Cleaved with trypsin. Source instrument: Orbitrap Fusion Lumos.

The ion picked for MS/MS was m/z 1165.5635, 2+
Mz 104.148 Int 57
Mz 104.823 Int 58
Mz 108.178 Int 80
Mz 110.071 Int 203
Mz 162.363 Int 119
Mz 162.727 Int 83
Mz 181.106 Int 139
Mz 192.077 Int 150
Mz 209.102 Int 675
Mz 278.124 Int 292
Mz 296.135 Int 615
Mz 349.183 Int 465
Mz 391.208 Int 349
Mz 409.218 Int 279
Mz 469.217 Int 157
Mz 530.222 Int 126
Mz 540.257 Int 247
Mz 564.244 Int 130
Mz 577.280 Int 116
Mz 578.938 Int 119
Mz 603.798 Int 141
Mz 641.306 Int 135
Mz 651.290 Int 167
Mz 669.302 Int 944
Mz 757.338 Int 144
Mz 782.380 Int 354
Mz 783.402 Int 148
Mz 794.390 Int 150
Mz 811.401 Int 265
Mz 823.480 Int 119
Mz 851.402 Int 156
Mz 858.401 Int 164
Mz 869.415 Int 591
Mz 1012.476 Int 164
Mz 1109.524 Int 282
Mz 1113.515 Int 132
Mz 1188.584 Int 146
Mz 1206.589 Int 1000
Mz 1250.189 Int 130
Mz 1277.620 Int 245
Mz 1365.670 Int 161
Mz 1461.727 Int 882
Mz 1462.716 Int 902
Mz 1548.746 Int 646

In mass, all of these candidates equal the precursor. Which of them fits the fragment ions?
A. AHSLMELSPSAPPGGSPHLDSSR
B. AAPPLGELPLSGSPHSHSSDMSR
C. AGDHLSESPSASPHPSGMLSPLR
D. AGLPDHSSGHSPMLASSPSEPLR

A (AHSLMELSPSAPPGGSPHLDSSR). b and y ion matches: 15 for A, 0 for B, 0 for C and 1 for D.

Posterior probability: 0.99
Labelled peaks: {"imm(H)": 110.071, "a2": 181.106, "b2": 209.102, "b3-H2O": 278.124, "b3": 296.135, "y3": 349.183, "b4-H2O": 391.208, "b4": 409.218, "b5": 540.257, "y12(2+)": 603.798, "a6": 641.306, "b6-H2O": 651.290, "b6": 669.302, "b7": 782.380, "y7": 811.401, "b8-H2O": 851.402, "b8": 869.415, "y10": 1012.476, "y11": 1109.524, "y12-H2O": 1188.584, "y12": 1206.589, "y13": 1277.620, "y16": 1548.746}